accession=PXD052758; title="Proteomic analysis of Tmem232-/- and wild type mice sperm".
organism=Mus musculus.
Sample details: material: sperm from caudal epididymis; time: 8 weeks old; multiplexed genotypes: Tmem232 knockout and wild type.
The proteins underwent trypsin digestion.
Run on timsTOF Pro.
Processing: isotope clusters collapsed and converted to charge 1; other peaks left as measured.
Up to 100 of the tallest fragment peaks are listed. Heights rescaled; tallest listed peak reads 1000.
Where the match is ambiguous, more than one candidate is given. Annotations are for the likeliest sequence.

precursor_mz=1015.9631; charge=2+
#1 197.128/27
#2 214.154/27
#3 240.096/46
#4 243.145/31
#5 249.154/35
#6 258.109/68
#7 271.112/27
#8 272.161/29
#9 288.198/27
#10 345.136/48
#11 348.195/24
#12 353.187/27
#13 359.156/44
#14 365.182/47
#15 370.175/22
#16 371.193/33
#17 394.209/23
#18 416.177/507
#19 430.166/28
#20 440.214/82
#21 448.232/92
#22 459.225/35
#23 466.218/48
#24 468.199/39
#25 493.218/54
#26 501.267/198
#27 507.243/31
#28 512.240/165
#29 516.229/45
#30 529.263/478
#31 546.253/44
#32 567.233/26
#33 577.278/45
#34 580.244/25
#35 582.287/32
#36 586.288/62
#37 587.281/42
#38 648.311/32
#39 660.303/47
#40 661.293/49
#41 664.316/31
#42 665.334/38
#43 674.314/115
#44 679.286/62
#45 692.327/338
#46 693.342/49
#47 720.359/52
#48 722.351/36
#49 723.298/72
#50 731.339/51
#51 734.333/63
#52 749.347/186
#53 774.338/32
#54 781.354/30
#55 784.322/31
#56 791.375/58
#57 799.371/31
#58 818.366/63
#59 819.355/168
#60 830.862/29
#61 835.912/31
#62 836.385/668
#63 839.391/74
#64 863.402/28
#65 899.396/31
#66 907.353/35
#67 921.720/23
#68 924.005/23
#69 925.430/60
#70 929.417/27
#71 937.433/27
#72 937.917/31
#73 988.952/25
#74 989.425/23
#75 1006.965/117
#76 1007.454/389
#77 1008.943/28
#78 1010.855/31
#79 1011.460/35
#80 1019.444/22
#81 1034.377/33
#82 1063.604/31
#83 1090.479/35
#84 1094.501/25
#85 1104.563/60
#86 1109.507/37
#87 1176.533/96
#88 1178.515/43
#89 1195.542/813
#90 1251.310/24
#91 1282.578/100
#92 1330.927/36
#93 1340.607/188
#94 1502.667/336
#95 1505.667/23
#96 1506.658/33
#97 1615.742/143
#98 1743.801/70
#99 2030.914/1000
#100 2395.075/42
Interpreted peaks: y3 +C(cam)LR 448.232, y4 +E 577.278, y8 1011.460, y10 +PS 1195.542, y11 +S 1282.578, y13 +YG 1502.667, y14 +I 1615.742, y15 +Q 1743.801, b4 416.177, b5 +I 529.263, b6 +Y 692.327, b7 +G 749.347, b8 +S 836.385, y10-17 1178.515, y12-18(2+) 661.293, y14-18(2+) 799.371, y15-18(2+) 863.402, b5-17 512.240, b6-18 674.314, b7-18 731.339, b8-18 818.366, b8-17 819.355, b11-17 1090.479, a5 501.267, p-18(2+) 1006.965, p-17(2+) 1007.454, p 2030.914, internal EQ-18 240.096, internal EQ 258.109, internal SPSS 359.156, internal EQI 371.193
Proposed peptide: ASEQIYGSPSSSPYEC(cam)LR (confidence 0.99)
PTMs: carbamidomethylation on C16
Molecular formula: C86H131N23O32S
Mass error: +3.2 ppm
Matched intensity: 70%
Protein match: Dynactin subunit 1 (Dctn1, O08788)
Position in protein: 873-890
Taxon: Mus musculus
Observed mass: 2029.912 Da
Order not fixed by the main ion series: A1-E3, P9-S10, S11-Y14, C16-R18